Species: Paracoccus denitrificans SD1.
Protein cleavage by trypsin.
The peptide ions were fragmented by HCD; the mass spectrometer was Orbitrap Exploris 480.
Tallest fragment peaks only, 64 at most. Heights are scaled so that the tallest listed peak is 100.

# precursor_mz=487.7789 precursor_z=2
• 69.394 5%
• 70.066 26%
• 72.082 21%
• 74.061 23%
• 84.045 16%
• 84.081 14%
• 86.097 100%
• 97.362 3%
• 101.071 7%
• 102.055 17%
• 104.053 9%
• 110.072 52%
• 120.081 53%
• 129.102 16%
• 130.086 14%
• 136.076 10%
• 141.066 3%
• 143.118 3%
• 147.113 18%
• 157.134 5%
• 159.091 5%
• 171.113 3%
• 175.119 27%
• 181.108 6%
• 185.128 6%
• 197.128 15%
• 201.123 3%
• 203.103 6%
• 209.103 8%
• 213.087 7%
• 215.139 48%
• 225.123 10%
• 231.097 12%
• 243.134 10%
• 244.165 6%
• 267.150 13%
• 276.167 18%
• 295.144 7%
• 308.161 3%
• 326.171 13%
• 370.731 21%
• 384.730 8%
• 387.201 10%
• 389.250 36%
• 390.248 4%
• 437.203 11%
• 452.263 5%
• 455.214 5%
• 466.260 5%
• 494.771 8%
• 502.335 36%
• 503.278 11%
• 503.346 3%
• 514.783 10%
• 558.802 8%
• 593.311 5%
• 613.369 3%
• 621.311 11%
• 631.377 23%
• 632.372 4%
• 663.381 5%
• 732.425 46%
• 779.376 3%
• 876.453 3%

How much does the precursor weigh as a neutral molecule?
In daltons, 973.543, from (m/z − 1.00728) × 2.

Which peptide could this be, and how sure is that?
1. ELTEILTR (confident)

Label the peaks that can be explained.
{"imm. L/I": 86.10, "a2": 215.14, "y6": 732.43, "y4": 502.34, "y3": 389.25, "y1": 175.12, "imm. T": 74.06, "y5": 631.38, "y2": 276.17, "a1": 102.06, "imm. E-H2O": 84.05, "b3-H2O": 326.17, "internal TE": 231.10, "b2": 243.13, "b2-H2O": 225.12, "internal TE-H2O": 213.09, "internal TE-CO": 203.10, "b4-H2O": 455.21, "y5-H2O": 613.37}

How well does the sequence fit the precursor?
The calculated m/z is 487.7795, so the error is -1.2 ppm.

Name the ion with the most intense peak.
The ion observed at m/z 86.097 is imm. L/I. It represents the immonium ion of leucine or isoleucine.

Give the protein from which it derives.
N-acetylmuramoyl-L-alanine amidase (Pden_1817, A1B320), residues 213 to 220.

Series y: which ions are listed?
y1, y2, y3, y4, y5 and y6.